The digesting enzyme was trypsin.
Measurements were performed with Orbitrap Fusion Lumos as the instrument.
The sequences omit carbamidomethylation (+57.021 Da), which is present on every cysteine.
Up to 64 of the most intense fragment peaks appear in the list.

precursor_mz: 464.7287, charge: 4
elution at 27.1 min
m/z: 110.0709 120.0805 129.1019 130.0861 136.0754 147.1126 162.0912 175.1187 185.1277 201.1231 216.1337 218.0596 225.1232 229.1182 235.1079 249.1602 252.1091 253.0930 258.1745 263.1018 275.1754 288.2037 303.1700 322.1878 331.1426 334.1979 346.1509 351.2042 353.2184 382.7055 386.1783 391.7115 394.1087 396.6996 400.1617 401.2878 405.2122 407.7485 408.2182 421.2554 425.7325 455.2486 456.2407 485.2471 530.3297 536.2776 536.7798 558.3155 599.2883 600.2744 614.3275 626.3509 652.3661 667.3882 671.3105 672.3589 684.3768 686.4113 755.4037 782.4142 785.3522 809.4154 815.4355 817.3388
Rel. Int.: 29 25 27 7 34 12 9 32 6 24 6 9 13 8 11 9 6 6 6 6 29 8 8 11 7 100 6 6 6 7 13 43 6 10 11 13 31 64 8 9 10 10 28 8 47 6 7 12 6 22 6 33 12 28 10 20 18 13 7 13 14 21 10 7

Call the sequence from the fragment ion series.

At charge 4+, a precursor m/z of 464.7287 gives a neutral mass of 1854.886 Da.

Stepping through the y ions from the C-terminus, beginning from water plus a proton (19.018):
y1 175.1187: +156.1009 = R
y2 322.1878: +147.0691 = F
y3 421.2554: +99.0676 = V
y4 558.3155: +137.0601 = H
y5 672.3589: +114.0434 = N
y6 809.4154: +137.0565 = H
The gap from the last y ion to the whole peptide (MH+) is 1046.48, which corresponds to a stretch that the mass alone does not identify

With a proton (1.007) as the starting point, the b ladder from the N-terminus reads:
b? 386.1783: +385.1710 = a stretch that the mass alone does not identify
b? 485.2471: +99.0688 = V
b? 600.2744: +115.0273 = D
b? 671.3105: +71.0361 = A
b? 785.3522: +114.0417 = N

Given the precursor mass, the b ion at 785.3522 and the y ion at 809.4154 break bonds that are 262.13 apart: a gap consistent with V + Y

Combined: [385.1710]VDAN[262.13]HNHVFR. These steps give only the mass of each gap.

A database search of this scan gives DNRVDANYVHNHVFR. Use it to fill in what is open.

385.1710: DNR, 385.171 by calculation
262.13: YV, 262.132 by calculation
Calculated mass 1854.887 Da; observed 1854.886 Da.

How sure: high, 99%
Ion assignments: y1 = 175.1187, y2 = 322.1878, y3 = 421.2554, y4 = 558.3155, y5 = 672.3589, y6 = 809.4154, y6(2+) = 405.2122, y8(2+) = 536.2776, b3 = 386.1783, b4 = 485.2471, b5 = 600.2744, b6 = 671.3105, b7 = 785.3522, y6-NH3(2+) = 396.6996, imm(H) = 110.0709, imm(F) = 120.0805, imm(Y) = 136.0754, y8(2+) M+1 = 536.7798